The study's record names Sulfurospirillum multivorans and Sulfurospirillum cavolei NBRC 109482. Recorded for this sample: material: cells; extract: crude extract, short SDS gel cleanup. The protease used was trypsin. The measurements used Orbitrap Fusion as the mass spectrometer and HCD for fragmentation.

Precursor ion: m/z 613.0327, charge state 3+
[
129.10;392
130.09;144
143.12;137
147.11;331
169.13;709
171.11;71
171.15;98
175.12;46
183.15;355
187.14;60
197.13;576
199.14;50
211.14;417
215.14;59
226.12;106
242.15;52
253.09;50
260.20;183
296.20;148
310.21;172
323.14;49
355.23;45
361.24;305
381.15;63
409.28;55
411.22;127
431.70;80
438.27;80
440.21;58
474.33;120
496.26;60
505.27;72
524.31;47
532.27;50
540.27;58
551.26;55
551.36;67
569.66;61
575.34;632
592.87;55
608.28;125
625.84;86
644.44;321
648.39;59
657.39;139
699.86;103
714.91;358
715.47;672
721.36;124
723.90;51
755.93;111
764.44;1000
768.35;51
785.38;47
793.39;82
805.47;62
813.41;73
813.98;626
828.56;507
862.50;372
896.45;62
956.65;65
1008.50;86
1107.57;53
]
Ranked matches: {"LPVVDENNKLAGLITIK": "99%"}
Chemical formula: C83H145N21O25 | Explained intensity: 86% | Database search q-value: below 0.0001 | Source protein: Inosine-5'-monophosphate dehydrogenase (guaB, A0AA86DYY9) | Location: 181-197 | Protein's organism: Sulfurospirillum multivorans | Measured neutral mass: 1836.076 Da | Stretches of unproven order: none
Labelled peaks: 129.10 y1-H2O | 130.09 y1-NH3 | 143.12 int(GL-CO) | 147.11 y1 | 169.13 int(PV-CO) | 171.11 int(GL) | 171.15 int(VV-CO) | 183.15 a2 | 187.14 int(IT-CO) | 197.13 int(PV) | 199.14 int(VV) | 211.14 b2 | 215.14 int(IT) | 242.15 int(LAG) | 260.20 y2 | 296.20 int(PVV) | 310.21 b3 | 355.23 int(LAGL) | 361.24 y3 | 409.28 b4 | 411.22 int(PVVD) | 474.33 y4 | 496.26 b9-H2O 2+ | 505.27 b9 2+ | 524.31 b5 | 540.27 int(PVVDE) | 575.34 y16 3+ | 592.87 y11 2+ | 625.84 b12 2+ | 644.44 y6 | 648.39 y12-H2O 2+ | 657.39 y12 2+ | 714.91 y13 2+ | 715.47 y7 | 755.93 y14-NH3 2+ | 764.44 y14 2+ | 805.47 y15-NH3 2+ | 813.98 y15 2+ | 828.56 y8 | 862.50 y16 2+ | 956.65 y9
Apparently also in the isolation window: DHQINIIDTPGHVDFTIEVER/4 at m/z 612.81, with 175.12 y1 | 253.09 b2 | 381.15 b3 | 532.27 y4 | 608.28 b5 | 721.36 b6 | 1008.50 y8 | 1107.57 y9